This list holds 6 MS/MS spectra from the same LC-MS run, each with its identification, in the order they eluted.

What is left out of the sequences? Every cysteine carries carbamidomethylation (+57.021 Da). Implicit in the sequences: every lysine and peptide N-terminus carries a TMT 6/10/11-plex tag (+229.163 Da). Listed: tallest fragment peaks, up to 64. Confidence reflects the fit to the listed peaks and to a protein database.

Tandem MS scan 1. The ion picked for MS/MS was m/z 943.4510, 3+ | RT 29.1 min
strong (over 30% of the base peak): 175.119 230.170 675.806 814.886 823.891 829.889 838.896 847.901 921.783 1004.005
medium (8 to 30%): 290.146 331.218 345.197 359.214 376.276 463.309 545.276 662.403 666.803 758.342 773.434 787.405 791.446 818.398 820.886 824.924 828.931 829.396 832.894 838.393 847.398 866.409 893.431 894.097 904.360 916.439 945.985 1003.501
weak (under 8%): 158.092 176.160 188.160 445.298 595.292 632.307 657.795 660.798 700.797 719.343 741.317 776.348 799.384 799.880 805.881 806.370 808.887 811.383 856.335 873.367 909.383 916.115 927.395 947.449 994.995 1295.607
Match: EGESSVENETKLEDQM[Oxidation]QEDR selected as M+1 (0.99)
Calculated mass: 2826.3231 Da; Backbone bonds with an ion: 11 of 19; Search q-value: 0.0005; Protein: Caveolae-associated protein 2 (Cavin2, Q63918)
Labelled peaks:
m/z 175.119: y1
m/z 290.146: y2
m/z 359.214: b1
m/z 545.276: b3
m/z 632.307: b4
m/z 719.343: b5
m/z 818.398: b6
m/z 947.449: b7
m/z 824.924: b11++
m/z 945.985: b13++
m/z 1003.501: b14++
m/z 158.092: y1-NH3
m/z 758.342: y6-CH4SO
m/z 873.367: y7-CH4SO
m/z 994.995: b14-NH3++
m/z 331.218: a1
m/z 921.783: precursor-CH4SO+++
m/z 230.170: whole tag
m/z 1004.005: b14++ isotope

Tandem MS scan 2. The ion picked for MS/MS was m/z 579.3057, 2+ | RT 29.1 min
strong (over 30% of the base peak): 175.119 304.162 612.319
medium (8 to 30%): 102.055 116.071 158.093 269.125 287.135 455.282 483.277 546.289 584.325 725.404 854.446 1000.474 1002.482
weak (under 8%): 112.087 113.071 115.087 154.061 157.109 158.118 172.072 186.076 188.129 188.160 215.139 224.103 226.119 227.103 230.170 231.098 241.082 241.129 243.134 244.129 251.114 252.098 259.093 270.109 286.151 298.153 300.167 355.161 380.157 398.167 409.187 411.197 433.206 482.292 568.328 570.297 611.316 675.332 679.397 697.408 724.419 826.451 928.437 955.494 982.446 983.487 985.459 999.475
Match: D[Dehydrated]GVEIEER (0.85)
Calculated mass: 1156.5927 Da; Mass error: +3.6 ppm; Backbone bonds with an ion: 5 of 7; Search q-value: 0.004; Protein: Titin (Ttn, A2ASS6)
Labelled peaks:
m/z 175.119: y1
m/z 304.162: y2
m/z 433.206: y3
m/z 546.289: y4
m/z 675.332: y5
m/z 483.277: b3
m/z 612.319: b4
m/z 725.404: b5
m/z 854.446: b6
m/z 983.487: b7
m/z 157.109: y1-H2O
m/z 158.093: y1-NH3
m/z 286.151: y2-H2O
m/z 287.135: y2-NH3
m/z 455.282: a3
m/z 584.325: a4
m/z 697.408: a5
m/z 826.451: a6
m/z 955.494: a7
m/z 570.297: precursor-H2O++
m/z 215.139: internal EI-CO
m/z 231.098: internal EE-CO
m/z 241.082: internal EE-H2O
m/z 243.134: internal EI
m/z 259.093: internal EE
m/z 102.055: imm(E)
m/z 112.087: imm(R-NH3)
m/z 230.170: whole tag

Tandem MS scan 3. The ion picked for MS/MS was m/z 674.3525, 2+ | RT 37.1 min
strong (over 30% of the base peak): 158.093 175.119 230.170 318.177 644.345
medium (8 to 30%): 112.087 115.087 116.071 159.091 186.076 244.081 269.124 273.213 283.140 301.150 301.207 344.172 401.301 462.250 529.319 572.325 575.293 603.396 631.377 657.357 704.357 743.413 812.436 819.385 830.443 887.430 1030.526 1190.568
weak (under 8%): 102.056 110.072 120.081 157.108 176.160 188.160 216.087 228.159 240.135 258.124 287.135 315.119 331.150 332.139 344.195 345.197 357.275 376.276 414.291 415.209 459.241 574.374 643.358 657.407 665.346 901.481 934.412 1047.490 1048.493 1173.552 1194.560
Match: ALDDVSAEE[Methyl]R (0.90)
Calculated mass: 1346.6881 Da; Mass error: +1.8 ppm; Backbone bonds with an ion: 9 of 9; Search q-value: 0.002; Protein: Obscurin (Obscn, A2AAJ9)
Labelled peaks:
m/z 175.119: y1
m/z 318.177: y2
m/z 704.357: y6
m/z 819.385: y7
m/z 934.412: y8
m/z 1047.490: y9
m/z 301.207: b1
m/z 414.291: b2
m/z 529.319: b3
m/z 644.345: b4
m/z 743.413: b5
m/z 830.443: b6
m/z 901.481: b7
m/z 1030.526: b8
m/z 157.108: y1-H2O
m/z 158.093: y1-NH3
m/z 301.150: y2-NH3
m/z 344.172: y6-NH3++
m/z 812.436: b6-H2O
m/z 273.213: a1
m/z 665.346: precursor-H2O++
m/z 102.056: imm(E)
m/z 112.087: imm(R-NH3)
m/z 230.170: whole tag
m/z 1048.493: y9 isotope

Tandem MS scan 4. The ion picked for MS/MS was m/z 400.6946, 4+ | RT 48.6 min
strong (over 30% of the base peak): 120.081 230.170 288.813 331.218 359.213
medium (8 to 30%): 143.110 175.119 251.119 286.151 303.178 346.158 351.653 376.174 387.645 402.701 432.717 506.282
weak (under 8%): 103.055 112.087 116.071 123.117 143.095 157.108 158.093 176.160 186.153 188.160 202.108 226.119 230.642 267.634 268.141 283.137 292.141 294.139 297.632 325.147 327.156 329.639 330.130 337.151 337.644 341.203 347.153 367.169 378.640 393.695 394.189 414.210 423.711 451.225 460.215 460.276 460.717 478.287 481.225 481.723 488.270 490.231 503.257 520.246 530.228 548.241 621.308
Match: EFDDLPLAEQR and a calcium ion in place of two protons (+37.947 Da), position not fixed by the fragments (0.90)
Protein: Sarcoplasmic/endoplasmic reticulum calcium ATPase 1 (Atp2a1, Q8R429)
Labelled peaks:
m/z 175.119: y1
m/z 303.178: y2
m/z 376.174: y6++
m/z 432.717: y7++
m/z 490.231: y8++
m/z 359.213: b1
m/z 506.282: b2
m/z 621.308: b3
m/z 157.108: y1-H2O
m/z 158.093: y1-NH3
m/z 286.151: y2-NH3
m/z 367.169: y6-H2O++
m/z 423.711: y7-H2O++
m/z 481.225: y8-H2O++
m/z 488.270: b2-H2O
m/z 331.218: a1
m/z 478.287: a2
m/z 112.087: imm(R-NH3)
m/z 120.081: imm(F)
m/z 230.170: whole tag
m/z 481.723: y8-H2O++ isotope

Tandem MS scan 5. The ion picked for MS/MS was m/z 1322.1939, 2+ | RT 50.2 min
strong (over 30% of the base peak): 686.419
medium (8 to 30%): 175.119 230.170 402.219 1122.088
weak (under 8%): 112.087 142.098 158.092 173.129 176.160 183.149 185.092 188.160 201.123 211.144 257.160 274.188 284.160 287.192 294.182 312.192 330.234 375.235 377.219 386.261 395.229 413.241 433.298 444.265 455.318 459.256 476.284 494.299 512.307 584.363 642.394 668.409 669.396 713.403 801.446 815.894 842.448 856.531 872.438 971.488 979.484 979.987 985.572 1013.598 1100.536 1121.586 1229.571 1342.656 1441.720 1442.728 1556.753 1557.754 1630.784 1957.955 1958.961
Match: GDPKEEEEEELVDPLTTVR (0.99)
Calculated mass: 2642.3693 Da; Mass error: +1.5 ppm; Backbone bonds with an ion: 12 of 18; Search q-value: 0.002; Protein: Cytochrome b-c1 complex subunit 6, mitochondrial (Uqcrh, P99028)
Labelled peaks:
m/z 175.119: y1
m/z 274.188: y2
m/z 375.235: y3
m/z 476.284: y4
m/z 686.419: y6
m/z 801.446: y7
m/z 1013.598: y9
m/z 1121.586: y17++
m/z 287.192: b1
m/z 402.219: b2
m/z 856.531: b4
m/z 985.572: b5
m/z 1630.784: b10
m/z 815.894: b10++
m/z 872.438: b11++
m/z 1957.955: b13
m/z 979.484: b13++
m/z 158.092: y1-NH3
m/z 257.160: y2-NH3
m/z 459.256: y4-NH3
m/z 668.409: y6-H2O
m/z 669.396: y6-NH3
m/z 173.129: internal TV-CO
m/z 183.149: internal PL-CO
m/z 201.123: internal TV
m/z 211.144: internal PL
m/z 294.182: internal PLT-H2O
m/z 312.192: internal PLT
m/z 413.241: internal PLTT
m/z 455.318: internal PK
m/z 512.307: internal PLTTV
m/z 584.363: internal PKE
m/z 713.403: internal PKEE
m/z 842.448: internal PKEEE
m/z 971.488: internal PKEEEE
m/z 112.087: imm(R-NH3)
m/z 230.170: whole tag
m/z 979.987: b13++ isotope
m/z 1122.088: y17++ isotope
m/z 1958.961: b13 isotope

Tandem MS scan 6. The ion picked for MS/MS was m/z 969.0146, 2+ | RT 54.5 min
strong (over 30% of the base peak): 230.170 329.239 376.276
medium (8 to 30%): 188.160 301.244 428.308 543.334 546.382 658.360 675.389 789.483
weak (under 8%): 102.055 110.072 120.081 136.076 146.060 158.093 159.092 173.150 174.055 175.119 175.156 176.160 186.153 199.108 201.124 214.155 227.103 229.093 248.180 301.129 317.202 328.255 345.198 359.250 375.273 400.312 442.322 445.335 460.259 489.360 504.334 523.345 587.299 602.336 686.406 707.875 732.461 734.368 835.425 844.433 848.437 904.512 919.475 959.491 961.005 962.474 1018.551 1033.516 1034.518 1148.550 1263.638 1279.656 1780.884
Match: VVDDW[Trp->Kynurenin]ANDGWGLK (0.90)
Calculated mass: 1936.0096 Da; Mass error: +2.6 ppm; Backbone bonds with an ion: 12 of 12; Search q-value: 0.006; Protein: Calnexin (Canx, P35564)
Labelled peaks:
m/z 376.276: y1
m/z 489.360: y2
m/z 546.382: y3
m/z 732.461: y4
m/z 789.483: y5
m/z 904.512: y6
m/z 1018.551: y7
m/z 1279.656: y9
m/z 329.239: b1
m/z 428.308: b2
m/z 543.334: b3
m/z 658.360: b4
m/z 848.437: b5
m/z 919.475: b6
m/z 1033.516: b7
m/z 1148.550: b8
m/z 359.250: y1-NH3
m/z 301.244: a1
m/z 400.312: a2
m/z 301.129: internal GWG
m/z 159.092: imm(W)
m/z 230.170: whole tag
m/z 1034.518: b7 isotope

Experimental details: This sample is of Mus musculus origin. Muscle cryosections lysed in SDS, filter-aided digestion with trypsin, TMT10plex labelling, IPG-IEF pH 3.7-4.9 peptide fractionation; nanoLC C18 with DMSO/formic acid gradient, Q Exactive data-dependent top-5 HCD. Experimental condition: strain: C57BL/6 background; material: tibialis anterior muscle; health: mixed: healthy and Duchenne muscular dystrophy models; multiplexed genotypes: wild type, mdx, mdx52 (3 mice each); fraction: IEF fraction 13. For digestion, trypsin was used. Mass spectrometer Q Exactive, fragmentation HCD.